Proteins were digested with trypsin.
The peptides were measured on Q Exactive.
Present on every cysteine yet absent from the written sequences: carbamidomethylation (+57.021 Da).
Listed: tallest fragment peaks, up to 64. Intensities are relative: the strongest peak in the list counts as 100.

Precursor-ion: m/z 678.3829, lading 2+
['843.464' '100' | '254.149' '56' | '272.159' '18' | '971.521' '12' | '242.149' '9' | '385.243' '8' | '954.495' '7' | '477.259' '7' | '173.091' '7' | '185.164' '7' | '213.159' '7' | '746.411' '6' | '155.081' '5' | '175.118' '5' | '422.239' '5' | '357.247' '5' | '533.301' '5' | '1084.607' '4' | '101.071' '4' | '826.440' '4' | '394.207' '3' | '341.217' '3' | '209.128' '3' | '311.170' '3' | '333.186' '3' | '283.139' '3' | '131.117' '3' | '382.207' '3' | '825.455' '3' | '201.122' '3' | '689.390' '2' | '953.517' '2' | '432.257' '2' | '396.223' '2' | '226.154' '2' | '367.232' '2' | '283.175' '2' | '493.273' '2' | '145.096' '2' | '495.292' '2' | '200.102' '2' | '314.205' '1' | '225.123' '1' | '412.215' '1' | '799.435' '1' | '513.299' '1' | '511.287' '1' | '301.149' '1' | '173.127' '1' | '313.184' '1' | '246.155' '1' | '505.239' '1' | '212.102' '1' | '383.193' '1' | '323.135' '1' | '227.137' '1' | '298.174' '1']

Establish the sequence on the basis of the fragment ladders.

Taking the precursor at m/z 678.3829 with its charge of 2+, we get a neutral mass of 1354.751 Da.

y series | from C-terminus | start H2O + H+ (19.018):
y1 175.118: +156.100 = R
y2 246.155: +71.037 = A
y3 333.186: +87.031 = S
y4 432.257: +99.071 = V
y5 533.301: +101.044 = T
y? 689.390: +156.089 = a gap (could be R, or G + V, in either order)
y? 746.411: +57.021 = G
y? 843.464: +97.053 = P
y? 971.521: +128.057 = Q
y? 1084.607: +113.086 = L/I
MH+ exceeds the last y ion by 271.15, corresponding to a stretch of undetermined residues

Starting from a proton (1.007), the b series reads from the N-terminus:
b2 173.091: +172.084 = a gap (could be A + T, in either order)
b3 272.159: +99.068 = V
b4 385.243: +113.084 = L/I
b5 513.299: +128.056 = Q

Reading, N- to C-terminus: (172.084 Da)VLQPG(156.089 Da)TVSAR (unresolved stretches are given as masses). L stands for leucine or isoleucine, which have the same mass.

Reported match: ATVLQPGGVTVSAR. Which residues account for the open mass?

172.084 Da is AT, whose residues add up to 172.085.
156.089 Da is GV, whose residues add up to 156.090.
Calculated mass 1354.757 Da; observed 1354.751 Da.

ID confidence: high, 99%
Matched peaks: imm. Q = 101.071; a2+ = 145.096; b2-H2O+ = 155.081; b2+ = 173.091; internal TV-CO = 173.127; y1+ = 175.118; internal VL-CO = 185.164; internal TV = 201.122; internal PGG = 212.102; internal VL = 213.159; internal LQ = 242.149; y2+ = 246.155; b3-H2O+ = 254.149; b3+ = 272.159; internal QPG = 283.139; internal PGGV = 311.170; internal TVL = 314.205; y3+ = 333.186; internal VLQ = 341.217; a4+ = 357.247; b4-H2O+ = 367.232; b4+ = 385.243; internal LQPG = 396.223; internal PGGVT = 412.215; y9++ = 422.239; y4+ = 432.257; y10-H2O++ = 477.259; b5-H2O+ = 495.292; internal PGGVTV = 511.287; b5+ = 513.299; y5+ = 533.301; y7+ = 689.390; y8+ = 746.411; y9-H2O+ = 825.455; y9-NH3+ = 826.440; y9+ = 843.464; y10-H2O+ = 953.517; y10-NH3+ = 954.495; y10+ = 971.521; y11+ = 1084.607